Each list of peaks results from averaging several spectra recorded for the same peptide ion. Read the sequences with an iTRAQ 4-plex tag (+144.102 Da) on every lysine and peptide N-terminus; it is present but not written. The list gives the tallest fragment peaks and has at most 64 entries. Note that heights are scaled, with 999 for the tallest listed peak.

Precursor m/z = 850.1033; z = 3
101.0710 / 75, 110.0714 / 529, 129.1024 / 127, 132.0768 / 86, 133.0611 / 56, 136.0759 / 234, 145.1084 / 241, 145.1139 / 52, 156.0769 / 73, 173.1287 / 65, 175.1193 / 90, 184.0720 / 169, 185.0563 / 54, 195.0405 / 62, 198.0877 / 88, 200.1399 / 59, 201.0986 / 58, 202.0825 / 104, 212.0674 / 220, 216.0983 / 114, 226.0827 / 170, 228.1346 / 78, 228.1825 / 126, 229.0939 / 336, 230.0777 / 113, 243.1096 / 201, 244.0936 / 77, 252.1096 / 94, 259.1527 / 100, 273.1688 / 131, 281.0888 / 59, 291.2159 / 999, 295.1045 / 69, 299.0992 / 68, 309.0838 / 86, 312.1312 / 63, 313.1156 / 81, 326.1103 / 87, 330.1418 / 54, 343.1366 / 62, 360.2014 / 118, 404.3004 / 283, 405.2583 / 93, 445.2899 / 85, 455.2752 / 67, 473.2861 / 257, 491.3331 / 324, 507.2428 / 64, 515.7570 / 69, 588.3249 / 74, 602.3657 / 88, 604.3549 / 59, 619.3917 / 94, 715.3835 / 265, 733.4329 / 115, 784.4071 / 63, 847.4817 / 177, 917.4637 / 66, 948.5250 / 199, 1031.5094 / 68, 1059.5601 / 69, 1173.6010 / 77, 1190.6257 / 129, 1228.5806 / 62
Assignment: QSINQSNNQSINQTNNQSIK (99%)
Calculated monoisotopic mass: 2547.2881 Da
Explained intensity: 62%
Bonds covered: 12 of 19
Protein: RING finger protein PFE0100w (PFE0100w, Q8I480)
Organism: Plasmodium falciparum
Order not fixed by the main ion series: N4-Q5, S6-I11, N12-Q13
Matched peaks:
ion	m/z
y1	291.2159
int NN	229.0939
y3	491.3331
y2	404.3004
b5	715.3835
b3	473.2861
whole tag	145.1084
int NQ	243.1096
y7	948.5250
y6	847.4817
int SN-H2O	184.0720
b1	273.1688
y9	1190.6257
b2	360.2014
y5	733.4329
int QS	216.0983
int SN	202.0825
y4	619.3917
y4-NH3	602.3657
int QS-H2O	198.0877
a3	445.2899
int IN	228.1346
y9-NH3	1173.6010
Q immonium	101.0710
y8-NH3	1059.5601
b3-H2O	455.2752
y15^2	917.4637
int NQS-H2O	312.1312
b6-H2O	784.4071
b10-NH3	1228.5806
int IN-CO	200.1399
int NN-CO	201.0986
int NQS	330.1418

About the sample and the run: The sample analysed here came from Plasmodium falciparum. Precursor fragmentation: HCD.